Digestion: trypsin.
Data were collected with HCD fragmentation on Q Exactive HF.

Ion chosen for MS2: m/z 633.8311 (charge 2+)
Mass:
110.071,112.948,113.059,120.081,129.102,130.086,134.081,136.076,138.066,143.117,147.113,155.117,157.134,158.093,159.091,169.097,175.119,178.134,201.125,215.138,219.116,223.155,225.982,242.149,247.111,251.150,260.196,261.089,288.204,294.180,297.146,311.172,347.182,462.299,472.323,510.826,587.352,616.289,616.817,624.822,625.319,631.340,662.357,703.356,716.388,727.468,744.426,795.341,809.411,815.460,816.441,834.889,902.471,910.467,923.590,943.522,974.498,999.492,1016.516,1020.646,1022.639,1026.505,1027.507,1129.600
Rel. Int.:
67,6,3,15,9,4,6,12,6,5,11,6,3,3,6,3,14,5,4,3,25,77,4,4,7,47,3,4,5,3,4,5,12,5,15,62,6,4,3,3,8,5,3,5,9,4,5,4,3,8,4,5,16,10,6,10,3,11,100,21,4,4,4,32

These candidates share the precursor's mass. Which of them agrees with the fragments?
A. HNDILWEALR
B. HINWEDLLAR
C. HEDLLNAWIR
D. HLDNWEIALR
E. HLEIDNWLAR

Answer: B
Count the b and y ions that match: 3 for A, 10 for B, 3 for C, 7 for D and 4 for E.

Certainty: firm
Identified fragments: {"110.071": "imm(H)", "158.093": "y1-NH3+", "159.091": "imm(W)", "175.119": "y1+", "223.155": "a2+", "251.150": "b2+", "294.180": "y5++", "347.182": "b3-H2O+", "472.323": "y4+", "587.352": "y5+", "624.822": "parent-H2O++", "625.319": "parent-NH3++", "716.388": "y6+", "795.341": "b6+", "902.471": "y7+", "999.492": "y8-NH3+", "1016.516": "y8+", "1129.600": "y9+"}